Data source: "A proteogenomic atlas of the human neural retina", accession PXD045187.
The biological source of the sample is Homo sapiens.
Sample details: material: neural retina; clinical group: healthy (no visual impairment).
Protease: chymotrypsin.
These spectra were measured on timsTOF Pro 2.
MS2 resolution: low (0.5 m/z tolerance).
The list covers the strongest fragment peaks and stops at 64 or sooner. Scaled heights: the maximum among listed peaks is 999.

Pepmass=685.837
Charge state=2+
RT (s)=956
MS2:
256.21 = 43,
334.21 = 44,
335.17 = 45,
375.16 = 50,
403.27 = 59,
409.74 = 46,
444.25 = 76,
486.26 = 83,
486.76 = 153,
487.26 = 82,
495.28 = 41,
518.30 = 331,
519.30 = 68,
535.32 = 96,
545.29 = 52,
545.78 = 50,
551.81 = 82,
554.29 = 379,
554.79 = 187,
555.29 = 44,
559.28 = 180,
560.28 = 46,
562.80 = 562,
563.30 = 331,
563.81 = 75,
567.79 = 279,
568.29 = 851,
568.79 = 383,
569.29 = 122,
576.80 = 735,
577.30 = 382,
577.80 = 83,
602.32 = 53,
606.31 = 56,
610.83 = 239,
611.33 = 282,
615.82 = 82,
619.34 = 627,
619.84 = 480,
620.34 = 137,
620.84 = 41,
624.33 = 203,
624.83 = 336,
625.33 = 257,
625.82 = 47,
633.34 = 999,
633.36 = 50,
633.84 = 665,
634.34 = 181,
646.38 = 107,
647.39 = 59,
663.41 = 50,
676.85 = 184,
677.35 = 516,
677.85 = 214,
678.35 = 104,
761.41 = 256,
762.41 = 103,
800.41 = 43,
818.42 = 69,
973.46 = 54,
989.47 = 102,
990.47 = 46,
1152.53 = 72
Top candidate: RVFDKDGNGYIS, probability 0.99
Modifications: none; Molecular formula: C60H91N17O20; Calculated monoisotopic mass: 1369.6626 Da; Intensity explained: 27%; Backbone bonds with an ion: 9 of 11; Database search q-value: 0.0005; From protein: Calmodulin-1 (CALM1, P0DP23); Taxon: Homo sapiens; Cleavage: one end was not made by the enzyme
Explained peaks: 256.21 b2, 403.27 b3, 518.30 b4, 646.38 b5, 761.41 b6, 818.42 b7, 989.47 b9, 1152.53 b10, 576.80 b10^2+, 633.34 b11^2+, 535.32 y5-H2O, 800.41 b7-H2O, 375.16 a3, 676.85 precursor-H2O^2+, 519.30 b4 iso1, 647.39 b5 iso1, 762.41 b6 iso1, 990.47 b9 iso1